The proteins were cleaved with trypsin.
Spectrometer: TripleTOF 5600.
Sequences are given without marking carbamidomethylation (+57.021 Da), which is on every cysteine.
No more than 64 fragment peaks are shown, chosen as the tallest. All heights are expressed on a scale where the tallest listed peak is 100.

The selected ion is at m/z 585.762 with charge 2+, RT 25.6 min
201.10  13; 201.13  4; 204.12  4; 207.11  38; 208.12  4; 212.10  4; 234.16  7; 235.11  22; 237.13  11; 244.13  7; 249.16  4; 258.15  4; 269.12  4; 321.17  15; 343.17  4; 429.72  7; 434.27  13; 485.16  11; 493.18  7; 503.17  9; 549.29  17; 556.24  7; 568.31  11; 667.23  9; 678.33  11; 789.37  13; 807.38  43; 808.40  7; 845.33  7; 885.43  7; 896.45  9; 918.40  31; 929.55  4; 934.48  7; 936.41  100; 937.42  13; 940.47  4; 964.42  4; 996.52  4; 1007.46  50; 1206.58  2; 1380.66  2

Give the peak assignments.
y3 +SSK at 321.17, y5 +DL at 549.29, y6 +E at 678.33, y7 +E at 807.38, y8 +E at 936.41, y9 +A at 1007.46, b2 +YA at 235.11, y7-H2O at 789.37, y8-H2O at 918.40, a2 at 207.11, internal EEED at 503.17

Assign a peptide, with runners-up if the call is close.
* YAEEEDLSSK (prob. 99%)

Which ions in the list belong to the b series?
b2.

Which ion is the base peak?
m/z 936.41 is due to y8, that is, the last 8 residues (EEEDLSSK), charge 1+.